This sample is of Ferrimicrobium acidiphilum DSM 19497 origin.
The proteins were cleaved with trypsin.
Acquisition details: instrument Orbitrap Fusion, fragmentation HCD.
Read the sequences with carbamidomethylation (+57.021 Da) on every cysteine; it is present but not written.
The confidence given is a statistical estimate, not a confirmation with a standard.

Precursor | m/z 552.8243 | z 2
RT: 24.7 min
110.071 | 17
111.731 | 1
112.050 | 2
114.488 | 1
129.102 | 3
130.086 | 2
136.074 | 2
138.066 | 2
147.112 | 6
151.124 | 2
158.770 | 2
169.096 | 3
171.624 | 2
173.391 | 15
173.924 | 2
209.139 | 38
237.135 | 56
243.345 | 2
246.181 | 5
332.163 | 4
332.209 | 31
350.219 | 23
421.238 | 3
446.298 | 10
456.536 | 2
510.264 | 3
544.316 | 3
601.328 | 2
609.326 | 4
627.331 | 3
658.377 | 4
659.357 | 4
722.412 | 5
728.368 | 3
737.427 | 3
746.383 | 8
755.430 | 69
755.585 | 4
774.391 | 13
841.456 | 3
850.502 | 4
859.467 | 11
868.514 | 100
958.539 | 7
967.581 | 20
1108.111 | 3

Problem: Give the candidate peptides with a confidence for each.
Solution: HVLPPDSLVK [99%]

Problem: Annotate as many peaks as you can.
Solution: imm. H 110.07, y(1)-H2O 129.10, y(1)-NH3 130.09, y(1) 147.11, a(2) 209.14, b(2) 237.14, y(2) 246.18, b(3)-H2O 332.21, b(3) 350.22, y(4) 446.30, internal PPDSLV 609.33, y(6) 658.38, b(6) 659.36, b(7)-H2O 728.37, b(7) 746.38, y(7) 755.43, b(8)-H2O 841.46, y(8)-H2O 850.50, b(8) 859.47, y(8) 868.51, b(9) 958.54, y(9) 967.58

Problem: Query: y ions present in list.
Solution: y1, y2, y4, y6, y7, y8 and y9.

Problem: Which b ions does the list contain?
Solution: b2, b3, b6, b7, b8 and b9.